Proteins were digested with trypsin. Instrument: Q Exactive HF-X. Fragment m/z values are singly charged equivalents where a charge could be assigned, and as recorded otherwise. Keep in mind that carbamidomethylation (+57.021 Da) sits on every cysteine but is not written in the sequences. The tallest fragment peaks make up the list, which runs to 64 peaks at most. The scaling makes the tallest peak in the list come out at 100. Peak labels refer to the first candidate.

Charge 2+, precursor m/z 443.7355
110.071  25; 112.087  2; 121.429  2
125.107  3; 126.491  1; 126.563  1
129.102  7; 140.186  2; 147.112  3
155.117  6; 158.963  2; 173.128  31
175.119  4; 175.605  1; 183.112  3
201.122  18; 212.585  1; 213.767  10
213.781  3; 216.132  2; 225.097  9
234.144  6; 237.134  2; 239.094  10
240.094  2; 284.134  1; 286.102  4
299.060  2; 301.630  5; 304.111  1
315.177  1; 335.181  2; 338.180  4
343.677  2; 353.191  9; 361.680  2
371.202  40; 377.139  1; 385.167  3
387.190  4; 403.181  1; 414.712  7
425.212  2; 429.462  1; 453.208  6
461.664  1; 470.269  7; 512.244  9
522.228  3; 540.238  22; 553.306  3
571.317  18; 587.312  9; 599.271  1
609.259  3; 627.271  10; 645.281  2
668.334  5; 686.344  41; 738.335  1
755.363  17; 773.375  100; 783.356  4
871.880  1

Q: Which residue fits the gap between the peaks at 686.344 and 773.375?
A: Gap of 87.031 observed, consistent with residue mass 87.032 for serine (S).

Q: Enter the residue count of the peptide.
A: The peptide is 8 residues long.

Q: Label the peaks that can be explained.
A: 147.112: y1 +K, 234.144: y2 +S, 371.202: y3 +H, 470.269: y4 +V, 571.317: y5 +T, 686.344: y6 +D, 343.677: y6++, 773.375: y7 +S, 387.190: y7++, 201.122: b2 +LS, 129.102: y1-H2O, 216.132: y2-H2O, 353.191: y3-H2O, 553.306: y5-H2O, 668.334: y6-H2O, 755.363: y7-H2O, 183.112: b2-H2O, 173.128: a2, 225.097: internal HS, 237.134: internal VH, 286.102: internal SDT-H2O, 304.111: internal SDT, 338.180: internal TVH, 403.181: internal SDTV, 425.212: internal TVHS, 453.208: internal DTVH, 110.071: imm H

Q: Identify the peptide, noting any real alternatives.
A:
* LSDTVHSK 99%